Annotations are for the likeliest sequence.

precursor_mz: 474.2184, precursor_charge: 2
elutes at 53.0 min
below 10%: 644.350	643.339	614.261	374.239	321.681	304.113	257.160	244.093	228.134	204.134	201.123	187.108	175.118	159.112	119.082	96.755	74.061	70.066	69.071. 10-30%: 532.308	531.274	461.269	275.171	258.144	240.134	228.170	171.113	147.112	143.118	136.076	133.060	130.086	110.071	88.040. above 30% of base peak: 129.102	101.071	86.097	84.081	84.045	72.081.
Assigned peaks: 72.081: Imm-V | 84.081: Imm-K-NH3 | 129.102: y1-H2O | 130.086: y1-NH3 | 136.076: Imm-Y | 143.118: a2 | 147.112: y1 | 171.113: b2 | 187.108: y2-NH3 | 204.134: y2 | 614.261: y5
Sequence: VAYSC(cam)YGK
ID confidence: almost certain
Mods: carbamidomethylation on C5
Calculated mass: 946.4219 Da
Precursor mass error: +0.4 ppm
Matched intensity: 43%
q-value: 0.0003
Order not fixed by the main ion series: V1-A2, S4-Y6

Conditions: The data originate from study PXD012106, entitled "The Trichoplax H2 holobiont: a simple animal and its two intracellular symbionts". The sample was sourced from Trichoplax sp. H2. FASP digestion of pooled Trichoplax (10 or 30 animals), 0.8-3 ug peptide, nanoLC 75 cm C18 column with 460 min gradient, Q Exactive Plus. Sample details: material: whole animals. Proteolytic enzyme: trypsin. Spectra were acquired by HCD fragmentation.